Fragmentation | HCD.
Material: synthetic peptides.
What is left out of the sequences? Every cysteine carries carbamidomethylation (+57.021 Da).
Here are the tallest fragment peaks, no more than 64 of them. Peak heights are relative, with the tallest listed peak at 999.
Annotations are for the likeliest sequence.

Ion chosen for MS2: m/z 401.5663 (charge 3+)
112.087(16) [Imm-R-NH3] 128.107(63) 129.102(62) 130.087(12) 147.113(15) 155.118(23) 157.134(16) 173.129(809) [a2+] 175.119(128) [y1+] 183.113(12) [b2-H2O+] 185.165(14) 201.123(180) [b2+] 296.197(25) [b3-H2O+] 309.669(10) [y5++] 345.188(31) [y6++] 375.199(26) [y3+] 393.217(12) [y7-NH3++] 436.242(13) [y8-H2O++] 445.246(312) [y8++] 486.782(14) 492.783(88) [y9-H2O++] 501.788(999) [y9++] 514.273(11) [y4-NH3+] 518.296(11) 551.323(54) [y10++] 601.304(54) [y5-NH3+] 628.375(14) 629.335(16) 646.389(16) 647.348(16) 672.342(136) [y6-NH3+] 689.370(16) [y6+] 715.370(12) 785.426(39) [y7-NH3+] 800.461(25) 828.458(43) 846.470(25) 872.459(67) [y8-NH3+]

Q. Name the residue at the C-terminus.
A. The residue is arginine (R).

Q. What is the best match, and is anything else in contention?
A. TVLSIASRAER
Certainty: confident

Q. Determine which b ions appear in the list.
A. b2.

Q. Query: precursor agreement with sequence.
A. theoretical_mz=401.5666; error=-0.7 ppm.

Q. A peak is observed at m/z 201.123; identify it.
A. Ion b2+ is the peak at m/z 201.123: the first 2 residues (TV), charge 1+.

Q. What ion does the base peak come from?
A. The signal at m/z 501.788 is annotated y9++: the last 9 residues (LSIASRAER), charge 2+.